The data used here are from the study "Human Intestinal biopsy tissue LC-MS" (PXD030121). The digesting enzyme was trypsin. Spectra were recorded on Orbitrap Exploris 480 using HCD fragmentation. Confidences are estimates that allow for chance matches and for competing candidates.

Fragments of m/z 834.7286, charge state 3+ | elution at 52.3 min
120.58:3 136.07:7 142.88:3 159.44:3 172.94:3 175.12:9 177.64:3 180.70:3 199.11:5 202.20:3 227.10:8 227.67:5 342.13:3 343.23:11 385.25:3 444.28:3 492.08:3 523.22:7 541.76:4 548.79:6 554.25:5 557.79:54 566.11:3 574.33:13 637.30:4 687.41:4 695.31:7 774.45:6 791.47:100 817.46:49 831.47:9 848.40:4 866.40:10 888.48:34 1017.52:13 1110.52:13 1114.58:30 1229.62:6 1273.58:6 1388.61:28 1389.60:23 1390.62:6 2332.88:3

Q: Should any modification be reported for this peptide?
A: No, none.

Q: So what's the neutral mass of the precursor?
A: 2501.164 Da, calculated as (m/z − 1.00728) × 3.

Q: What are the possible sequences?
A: TSLDHPQSPFYDPEGGSITQVAR, 0.99

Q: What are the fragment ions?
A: [(136.07, "Imm-Y"), (175.12, "y1"), (199.11, "internal PE-CO"), (227.10, "internal PE"), (342.13, "internal DPE"), (523.22, "internal PFYD"), (548.79, "y11-H2O++"), (554.25, "b5"), (557.79, "y11++"), (574.33, "y5"), (637.30, "b11++"), (687.41, "y6"), (774.45, "y7"), (831.47, "y8"), (848.40, "b8-H2O"), (866.40, "b8"), (888.48, "y9"), (1017.52, "y10"), (1110.52, "b10"), (1114.58, "y11"), (1229.62, "y12"), (1273.58, "b11"), (1388.61, "b12")]

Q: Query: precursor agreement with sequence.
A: We calculate m/z 834.7347, so the error is -7.3 ppm.